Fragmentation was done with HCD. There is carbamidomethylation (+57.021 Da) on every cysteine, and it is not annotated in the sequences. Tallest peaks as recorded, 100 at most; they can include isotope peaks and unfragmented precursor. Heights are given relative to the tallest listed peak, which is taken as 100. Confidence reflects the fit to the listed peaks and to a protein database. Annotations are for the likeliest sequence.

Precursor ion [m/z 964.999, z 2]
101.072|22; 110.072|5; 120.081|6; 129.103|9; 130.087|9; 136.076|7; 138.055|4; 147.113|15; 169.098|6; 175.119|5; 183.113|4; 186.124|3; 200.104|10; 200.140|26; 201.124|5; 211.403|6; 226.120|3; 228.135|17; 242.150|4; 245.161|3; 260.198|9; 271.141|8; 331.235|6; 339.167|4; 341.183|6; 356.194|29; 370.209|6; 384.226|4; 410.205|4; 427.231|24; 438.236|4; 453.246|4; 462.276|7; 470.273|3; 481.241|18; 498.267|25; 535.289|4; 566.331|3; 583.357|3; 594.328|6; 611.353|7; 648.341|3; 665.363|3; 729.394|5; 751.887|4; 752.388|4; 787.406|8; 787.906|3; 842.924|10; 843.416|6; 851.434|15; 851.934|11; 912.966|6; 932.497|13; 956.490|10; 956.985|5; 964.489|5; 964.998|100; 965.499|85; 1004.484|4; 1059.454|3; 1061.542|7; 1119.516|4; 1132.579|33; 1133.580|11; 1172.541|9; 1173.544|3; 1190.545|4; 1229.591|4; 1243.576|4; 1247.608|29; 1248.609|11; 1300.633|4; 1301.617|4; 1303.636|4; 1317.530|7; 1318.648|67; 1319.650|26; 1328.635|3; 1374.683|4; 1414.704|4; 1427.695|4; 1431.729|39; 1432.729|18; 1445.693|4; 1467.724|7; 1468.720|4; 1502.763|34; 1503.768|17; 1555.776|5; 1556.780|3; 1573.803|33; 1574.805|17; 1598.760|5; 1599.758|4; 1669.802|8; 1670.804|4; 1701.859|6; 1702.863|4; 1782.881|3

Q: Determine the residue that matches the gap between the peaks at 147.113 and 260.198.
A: The match is leucine or isoleucine (L/I): gap 113.085, residue mass 113.084.

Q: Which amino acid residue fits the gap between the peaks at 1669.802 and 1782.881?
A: Subtraction gives 113.079, which matches the residue mass of leucine or isoleucine (L/I) (113.084).

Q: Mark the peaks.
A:
ion	m/z
y1 +K	147.113
y2 +L	260.198
y3 +A	331.235
y4 +M	462.276
y6 +GE	648.341
y8 +QR	932.497
y9 +E	1061.542
y10 +A	1132.579
y11 +D	1247.608
y12 +A	1318.648
y13 +I	1431.729
y14 +A	1502.763
y14++	751.887
y15 +A	1573.803
y15++	787.406
y16 +Q	1701.859
y16++	851.434
b2 +NL	228.135
b3 +Q	356.194
b4 +A	427.231
b5 +A	498.267
b6 +I	611.353
b14	1467.724
b15 +M	1598.760
b16 +A	1669.802
b17 +L	1782.881
y1-H2O	129.103
y1-NH3	130.087
y11-H2O	1229.591
y12-H2O	1300.633
y12-NH3	1301.617
y13-NH3	1414.704
y16-NH3++	842.924
b3-NH3	339.167
b4-NH3	410.205
b5-NH3	481.241
b6-NH3	594.328
b7-NH3	665.363
a2	200.140
a5	470.273
a6	583.357
p-NH3++	956.490
p++	964.998
int(QA)	200.104
int(LQ)	242.150
int(QAA)	271.141
int(LQAA)	384.226
imm(Q)	101.072
y14++ isotope	752.388
y15++ isotope	787.906
y16++ isotope	851.934
p-NH3++ isotope	956.985
p++ isotope	965.499
y10 isotope	1133.580
y11 isotope	1248.609
y12 isotope	1319.650
y13 isotope	1432.729
b14 isotope	1468.720
y14 isotope	1503.768
y15 isotope	1574.805
b15 isotope	1599.758
b16 isotope	1670.804
y16 isotope	1702.863

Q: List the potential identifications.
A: NLQAAIADAEQRGEMALK, 0.99